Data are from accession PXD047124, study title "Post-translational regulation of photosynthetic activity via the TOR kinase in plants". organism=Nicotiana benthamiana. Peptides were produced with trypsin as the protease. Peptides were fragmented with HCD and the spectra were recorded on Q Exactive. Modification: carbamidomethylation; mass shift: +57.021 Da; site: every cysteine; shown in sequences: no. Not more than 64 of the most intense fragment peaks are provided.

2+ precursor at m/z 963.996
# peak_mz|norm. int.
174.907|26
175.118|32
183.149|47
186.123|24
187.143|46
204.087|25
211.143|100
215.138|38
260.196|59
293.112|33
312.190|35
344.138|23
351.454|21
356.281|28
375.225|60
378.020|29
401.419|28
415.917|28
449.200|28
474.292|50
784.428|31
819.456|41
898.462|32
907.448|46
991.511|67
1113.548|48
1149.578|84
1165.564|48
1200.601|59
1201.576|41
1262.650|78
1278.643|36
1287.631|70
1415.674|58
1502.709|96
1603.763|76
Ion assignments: 260.196 y2 +LK, 375.225 y3 +D, 474.292 y4 +V, 784.428 y6 +YF, 1113.548 y10, 1200.601 y11 +S, 1287.631 y12 +S, 1415.674 y14 +GA, 1502.709 y15 +S, 1603.763 y16 +T, 907.448 y18²⁺ +PL, 211.143 b2 +LP, 898.462 y18-H2O²⁺, 183.149 a2, 187.143 internal LT-CO, 215.138 internal LT, 312.190 internal PLT
Call: LPLTSGASSGSGQYFVDLK [99%]
Molecular formula: C86H135N21O29; Monoisotopic mass: 1925.9735 Da; Matched intensity: 57%; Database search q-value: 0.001; Residues the ladder does not order: G6-A7, G10-Q13, Y14-F15, L18-K19